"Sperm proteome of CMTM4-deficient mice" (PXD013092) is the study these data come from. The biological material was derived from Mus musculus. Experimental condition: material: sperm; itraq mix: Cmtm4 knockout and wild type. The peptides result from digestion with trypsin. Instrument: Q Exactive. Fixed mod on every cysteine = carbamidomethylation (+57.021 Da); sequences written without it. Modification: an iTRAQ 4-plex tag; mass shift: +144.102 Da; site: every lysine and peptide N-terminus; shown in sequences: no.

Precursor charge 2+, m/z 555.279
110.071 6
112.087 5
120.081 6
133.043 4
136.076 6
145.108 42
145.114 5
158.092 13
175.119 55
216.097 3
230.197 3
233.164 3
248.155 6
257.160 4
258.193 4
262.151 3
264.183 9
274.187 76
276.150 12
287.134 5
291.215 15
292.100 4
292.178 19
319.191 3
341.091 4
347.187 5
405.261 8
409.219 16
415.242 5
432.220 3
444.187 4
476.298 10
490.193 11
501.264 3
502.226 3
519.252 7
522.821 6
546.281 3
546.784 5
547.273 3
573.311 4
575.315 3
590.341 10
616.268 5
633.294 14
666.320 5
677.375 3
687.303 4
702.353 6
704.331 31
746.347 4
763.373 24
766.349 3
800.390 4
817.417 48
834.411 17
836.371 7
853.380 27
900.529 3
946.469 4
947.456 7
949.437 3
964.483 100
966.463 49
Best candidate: MAPGYGDVR
Probability: 0.99
Formula: C45[13C]3H76N13[15N]O14S | Calculated mass: 1108.5457 Da | Explained intensity: 38% | Cleavages seen: 6 of 8 | From protein: Trafficking protein particle complex subunit 13 (Trappc13, Q3TIR1) | Observed mass: 1108.543 Da
What each peak is: 112.087 -> Imm-R-NH3 | 136.076 -> Imm-Y | 145.108 -> tag ion | 158.092 -> y1-NH3 | 175.119 -> y1 | 248.155 -> a1 | 257.160 -> y2-NH3 | 274.187 -> y2 | 276.150 -> b1 | 319.191 -> a2 | 347.187 -> b2 | 490.193 -> int PGYGD | 501.264 -> b4 | 666.320 -> y6 | 746.347 -> y7-NH3 | 763.373 -> y7 | 834.411 -> y8 | 836.371 -> b7